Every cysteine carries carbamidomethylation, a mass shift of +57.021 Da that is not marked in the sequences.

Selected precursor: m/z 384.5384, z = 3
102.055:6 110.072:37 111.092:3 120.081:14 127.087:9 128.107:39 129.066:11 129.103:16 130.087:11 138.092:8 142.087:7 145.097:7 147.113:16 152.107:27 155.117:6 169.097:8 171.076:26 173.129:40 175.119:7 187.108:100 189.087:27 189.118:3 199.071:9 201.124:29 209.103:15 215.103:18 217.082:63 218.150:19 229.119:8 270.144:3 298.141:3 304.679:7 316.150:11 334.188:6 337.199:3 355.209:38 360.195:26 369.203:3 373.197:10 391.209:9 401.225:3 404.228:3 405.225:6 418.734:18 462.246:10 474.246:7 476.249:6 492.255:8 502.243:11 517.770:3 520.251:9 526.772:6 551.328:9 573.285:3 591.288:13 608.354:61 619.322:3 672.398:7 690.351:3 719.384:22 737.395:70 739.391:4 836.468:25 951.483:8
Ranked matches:
* VTDVEGK[Crotonyl]HAK (confident, 99%)
Chemical formula: C50H82N14O17; Backbone bonds with an ion: 9 of 9; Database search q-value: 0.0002; Measured neutral mass: 1150.593 Da
Ion assignments: y1 147.11, y2 218.15, y3 355.21, y4 551.33, y5 608.35, y5^2 304.68, y6 737.40, y6^2 369.20, y7 836.47, y7^2 418.73, y8 951.48, y8^2 476.25, y9^2 526.77, b2 201.12, b3 316.15, y1-H2O 129.10, y1-NH3 130.09, y3-H2O 337.20, y6-H2O 719.38, y6-H2O^2 360.20, y9-H2O^2 517.77, b3-H2O 298.14, a2 173.13, internal DV-CO 187.11, internal TD-CO 189.09, internal TD-H2O 199.07, internal HA 209.10, internal DV 215.10, internal TD 217.08, internal VE 229.12, internal K[Crotonyl]H 334.19, internal GK[Crotonyl]H 391.21, internal K[Crotonyl]HA 405.23, internal GK[Crotonyl]HA 462.25, internal EGK[Crotonyl]H 520.25, immonium E 102.06, immonium H 110.07

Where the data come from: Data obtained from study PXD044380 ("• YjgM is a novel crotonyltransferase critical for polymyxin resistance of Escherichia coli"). Source species: Escherichia coli. Sample details: material: whole-cell protein; genotype: wild type; extract: crotonyl-lysine peptide enrichment. The enzyme used for digestion was trypsin. The spectra come from Q Exactive, and fragmentation was by HCD.